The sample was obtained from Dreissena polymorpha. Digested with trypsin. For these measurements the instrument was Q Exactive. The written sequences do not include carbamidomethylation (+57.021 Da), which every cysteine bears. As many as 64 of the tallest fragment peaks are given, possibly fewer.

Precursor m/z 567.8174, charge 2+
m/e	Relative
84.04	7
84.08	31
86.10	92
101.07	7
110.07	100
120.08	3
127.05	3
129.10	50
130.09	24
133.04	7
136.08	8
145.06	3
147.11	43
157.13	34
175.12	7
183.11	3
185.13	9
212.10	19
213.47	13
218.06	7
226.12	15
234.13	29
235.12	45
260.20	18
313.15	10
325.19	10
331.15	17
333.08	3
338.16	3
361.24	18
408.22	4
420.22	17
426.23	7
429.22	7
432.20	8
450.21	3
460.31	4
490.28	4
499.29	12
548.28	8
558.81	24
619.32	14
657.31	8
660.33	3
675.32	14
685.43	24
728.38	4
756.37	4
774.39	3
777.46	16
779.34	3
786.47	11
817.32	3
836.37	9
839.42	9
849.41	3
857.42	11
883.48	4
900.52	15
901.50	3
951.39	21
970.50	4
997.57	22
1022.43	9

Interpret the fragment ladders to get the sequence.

Precursor: m/z 567.8174; charge: 2+; neutral mass: 1133.620 Da.

Stepping through the y ions from the C-terminus, beginning from water plus a proton (19.018):
y1 147.11: +128.09 = K
y2 260.20: +113.09 = L/I
y3 361.24: +101.04 = T
y4 460.31: +99.07 = V
y6 685.43: +225.12 = perhaps P + Q (order unknown)
y7 786.47: +101.04 = T
y8 900.52: +114.05 = N
y9 997.57: +97.05 = P
Final y -> MH+: 137.06 = H

b ions, from the N-terminus, starting at a proton (1.007):
b2 235.12: +234.11 = perhaps A + Y, or F + S, or H + P (order unknown)
b4 450.21: +215.09 = perhaps N + T, or Q + S (order unknown)
b6 675.32: +225.11 = perhaps P + Q (order unknown)
b7 774.39: +99.07 = V
Remaining mass between the last b ion and MH+ - H2O: 342.23 = an unread stretch

So far the sequence reads HPNT{225.11}VTLK, with masses in place of the unread parts. L = Leu or Ile.

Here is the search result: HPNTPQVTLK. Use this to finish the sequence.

PQ weighs 225.111, for the gap of 225.11.
Whole peptide: calculated 1133.619 Da, measured 1133.620.

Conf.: 0.99
Fragment matches: 84.04 imm. Q-NH3, 84.08 imm. K-NH3, 86.10 imm. L/I, 101.07 imm. Q, 110.07 imm. H, 129.10 y1-H2O, 130.09 y1-NH3, 147.11 y1, 212.10 int(PN), 226.12 int(PQ), 235.12 b2, 260.20 y2, 313.15 int(PNT), 325.19 int(PQV), 331.15 b3-H2O, 338.16 b6 2+, 361.24 y3, 426.23 int(TPQV), 429.22 b8-H2O 2+, 432.20 b4-H2O, 450.21 b4, 460.31 y4, 490.28 y9-H2O 2+, 499.29 y9 2+, 558.81 precursor-H2O 2+, 657.31 b6-H2O, 675.32 b6, 685.43 y6, 756.37 b7-H2O, 774.39 b7, 786.47 y7, 857.42 b8-H2O, 883.48 y8-NH3, 900.52 y8, 970.50 b9-H2O, 997.57 y9
Likely co-fragmented peptide: LADGCAQCLK [z=2] - 185.13 b2, 420.22 y3, 548.28 y4, 619.32 y5, 951.39 y8